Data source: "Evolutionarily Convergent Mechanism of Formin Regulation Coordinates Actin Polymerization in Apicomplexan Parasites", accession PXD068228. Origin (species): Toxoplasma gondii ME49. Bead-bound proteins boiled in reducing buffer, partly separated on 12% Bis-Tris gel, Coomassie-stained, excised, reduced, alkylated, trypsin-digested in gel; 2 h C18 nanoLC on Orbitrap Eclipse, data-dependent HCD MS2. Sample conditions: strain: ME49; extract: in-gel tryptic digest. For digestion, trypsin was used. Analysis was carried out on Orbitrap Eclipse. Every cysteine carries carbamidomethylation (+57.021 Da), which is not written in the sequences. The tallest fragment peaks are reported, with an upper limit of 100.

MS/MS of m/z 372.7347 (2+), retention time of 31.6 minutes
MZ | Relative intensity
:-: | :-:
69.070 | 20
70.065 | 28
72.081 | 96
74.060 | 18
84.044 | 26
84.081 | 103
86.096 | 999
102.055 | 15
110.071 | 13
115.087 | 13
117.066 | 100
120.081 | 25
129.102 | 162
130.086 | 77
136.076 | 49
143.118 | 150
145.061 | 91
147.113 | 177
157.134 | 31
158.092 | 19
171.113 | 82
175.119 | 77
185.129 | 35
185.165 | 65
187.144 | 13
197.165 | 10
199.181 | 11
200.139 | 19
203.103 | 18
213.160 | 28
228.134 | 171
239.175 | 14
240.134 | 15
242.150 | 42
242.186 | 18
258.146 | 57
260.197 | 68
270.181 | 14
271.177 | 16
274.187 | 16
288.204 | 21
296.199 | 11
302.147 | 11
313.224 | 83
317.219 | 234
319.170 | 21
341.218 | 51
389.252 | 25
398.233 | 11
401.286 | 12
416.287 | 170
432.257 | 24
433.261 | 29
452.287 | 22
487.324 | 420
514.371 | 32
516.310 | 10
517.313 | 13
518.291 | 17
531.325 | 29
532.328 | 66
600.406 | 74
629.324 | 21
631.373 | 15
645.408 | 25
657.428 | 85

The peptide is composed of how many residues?
Its length is 8 residues.

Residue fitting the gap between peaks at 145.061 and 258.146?
The observed gap, 113.085, agrees with the residue mass of leucine or isoleucine (L/I), 113.084.

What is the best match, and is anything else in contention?
SGIAVGLK
Estimated probability: 99%
Competing matches: n/a

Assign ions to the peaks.
72.081  imm V
84.081  imm K-NH3
86.096  imm L/I
117.066  a2
129.102  y1-H2O
130.086  y1-NH3
143.118  int. GI-CO
145.061  b2
147.113  y1
157.134  int. IA-CO
171.113  int. GI
185.129  int. IA
228.134  int. AVG
240.134  b3-H2O
242.150  int. GIA
242.186  y2-H2O
258.146  b3
260.197  y2
270.181  int. VGL
317.219  y3
341.218  int. GIAV
416.287  y4
487.324  y5
600.406  y6
657.428  y7

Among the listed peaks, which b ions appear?
b2 and b3.

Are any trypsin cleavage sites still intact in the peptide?
No missed cleavages.

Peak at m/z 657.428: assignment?
m/z: 657.428 | Ion: y7 | Description: the last 7 residues (GIAVGLK), charge 1+

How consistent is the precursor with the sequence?
Theory gives m/z 372.7343; the error is then +0.9 ppm.